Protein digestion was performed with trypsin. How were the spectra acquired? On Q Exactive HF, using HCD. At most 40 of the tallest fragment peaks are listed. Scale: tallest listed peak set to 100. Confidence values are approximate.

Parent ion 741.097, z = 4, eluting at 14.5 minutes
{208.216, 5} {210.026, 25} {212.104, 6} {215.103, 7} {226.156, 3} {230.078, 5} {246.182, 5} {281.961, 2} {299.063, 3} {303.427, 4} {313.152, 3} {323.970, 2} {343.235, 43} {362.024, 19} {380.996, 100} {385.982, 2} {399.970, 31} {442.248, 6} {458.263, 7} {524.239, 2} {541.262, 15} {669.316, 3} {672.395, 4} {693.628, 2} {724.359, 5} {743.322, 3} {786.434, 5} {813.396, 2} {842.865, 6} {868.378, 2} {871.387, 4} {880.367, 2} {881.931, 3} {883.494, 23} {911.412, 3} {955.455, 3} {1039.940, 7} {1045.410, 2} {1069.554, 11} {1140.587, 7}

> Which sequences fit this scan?
* VDNDSPKDAEQHYNAHAGEPNTLDPVK: secure

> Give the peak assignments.
  215.103 b2
  246.182 y2
  313.152 internal PNT
  343.235 y3
  442.248 y8^2+
  458.263 y4
  541.262 internal PKDAE
  672.395 y6
  693.628 b19^3+
  786.434 y7
  813.396 y15^2+
  842.865 b15^2+
  871.387 b8
  881.931 y16^2+
  883.494 y8
  1039.940 b19^2+
  1069.554 y10
  1140.587 y11

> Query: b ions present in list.
b2, b8, b15 and b19.

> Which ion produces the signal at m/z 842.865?
That peak, m/z 842.865, is b15^2+: the first 15 residues (VDNDSPKDAEQHYNA), charge 2+.

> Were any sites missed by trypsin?
1: after K7.